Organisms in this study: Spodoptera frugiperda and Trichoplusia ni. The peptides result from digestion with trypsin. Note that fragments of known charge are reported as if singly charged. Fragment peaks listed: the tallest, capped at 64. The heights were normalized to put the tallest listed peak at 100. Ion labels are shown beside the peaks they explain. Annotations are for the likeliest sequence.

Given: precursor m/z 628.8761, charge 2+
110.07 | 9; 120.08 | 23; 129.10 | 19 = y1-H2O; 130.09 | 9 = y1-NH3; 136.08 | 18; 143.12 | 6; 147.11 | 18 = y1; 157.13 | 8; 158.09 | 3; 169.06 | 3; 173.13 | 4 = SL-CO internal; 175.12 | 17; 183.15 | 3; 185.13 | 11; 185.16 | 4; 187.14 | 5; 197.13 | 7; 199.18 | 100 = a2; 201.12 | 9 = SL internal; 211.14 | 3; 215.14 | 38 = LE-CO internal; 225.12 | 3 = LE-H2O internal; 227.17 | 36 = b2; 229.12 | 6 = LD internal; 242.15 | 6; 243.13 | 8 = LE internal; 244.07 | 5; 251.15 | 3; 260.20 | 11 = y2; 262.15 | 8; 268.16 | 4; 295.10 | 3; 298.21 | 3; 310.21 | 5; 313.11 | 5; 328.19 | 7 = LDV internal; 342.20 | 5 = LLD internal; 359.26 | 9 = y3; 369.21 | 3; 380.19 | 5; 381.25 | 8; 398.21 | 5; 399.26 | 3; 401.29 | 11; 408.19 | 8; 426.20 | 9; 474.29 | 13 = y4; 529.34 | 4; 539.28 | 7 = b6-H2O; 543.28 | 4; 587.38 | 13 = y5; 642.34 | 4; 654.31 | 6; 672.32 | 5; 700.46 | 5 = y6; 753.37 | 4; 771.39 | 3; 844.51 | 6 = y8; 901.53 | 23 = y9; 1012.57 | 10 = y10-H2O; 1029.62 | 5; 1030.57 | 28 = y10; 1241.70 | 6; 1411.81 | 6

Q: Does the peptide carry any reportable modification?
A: No, none to report.

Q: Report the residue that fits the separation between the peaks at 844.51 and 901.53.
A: The observed gap, 57.02, agrees with the residue mass of glycine (G), 57.02.

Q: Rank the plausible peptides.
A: LLEGGSLLDVIK - almost certain

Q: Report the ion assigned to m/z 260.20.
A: You are looking at y2 at m/z 260.20, which corresponds to the last 2 residues (IK), charge 1+.

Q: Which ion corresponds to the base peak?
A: m/z 199.18 is due to a2, that is, the first 2 residues (LL), charge 1+, minus CO.

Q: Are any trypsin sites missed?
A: No, none.